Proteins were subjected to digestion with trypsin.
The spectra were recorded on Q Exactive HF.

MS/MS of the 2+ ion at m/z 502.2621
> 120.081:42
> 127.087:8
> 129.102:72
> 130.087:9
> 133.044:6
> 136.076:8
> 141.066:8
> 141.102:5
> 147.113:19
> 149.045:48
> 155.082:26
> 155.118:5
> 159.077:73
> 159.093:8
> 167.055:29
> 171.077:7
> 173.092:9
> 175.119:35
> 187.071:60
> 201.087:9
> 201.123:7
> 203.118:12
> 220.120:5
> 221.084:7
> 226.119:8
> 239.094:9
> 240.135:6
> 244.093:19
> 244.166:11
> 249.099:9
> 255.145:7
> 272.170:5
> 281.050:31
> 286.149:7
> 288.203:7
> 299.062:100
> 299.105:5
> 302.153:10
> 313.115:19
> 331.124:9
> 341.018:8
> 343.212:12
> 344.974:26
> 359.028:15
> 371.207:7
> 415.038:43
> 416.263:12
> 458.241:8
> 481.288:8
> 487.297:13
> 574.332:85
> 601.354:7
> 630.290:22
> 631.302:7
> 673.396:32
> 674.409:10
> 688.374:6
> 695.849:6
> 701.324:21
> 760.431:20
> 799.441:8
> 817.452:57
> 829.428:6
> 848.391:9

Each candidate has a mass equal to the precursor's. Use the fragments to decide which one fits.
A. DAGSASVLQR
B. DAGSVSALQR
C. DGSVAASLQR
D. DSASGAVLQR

Option B.

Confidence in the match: 99%
Peak assignments: 574.332 -> y5, 159.077 -> a2, 187.071 -> b2, 817.452 -> y8, 175.119 -> y1, 673.396 -> y6, 760.431 -> y7, 313.115 -> b4-H2O, 244.093 -> b3, 487.297 -> y4, 416.263 -> y3, 331.124 -> b4, 799.441 -> y8-H2O, 286.149 -> y2-NH3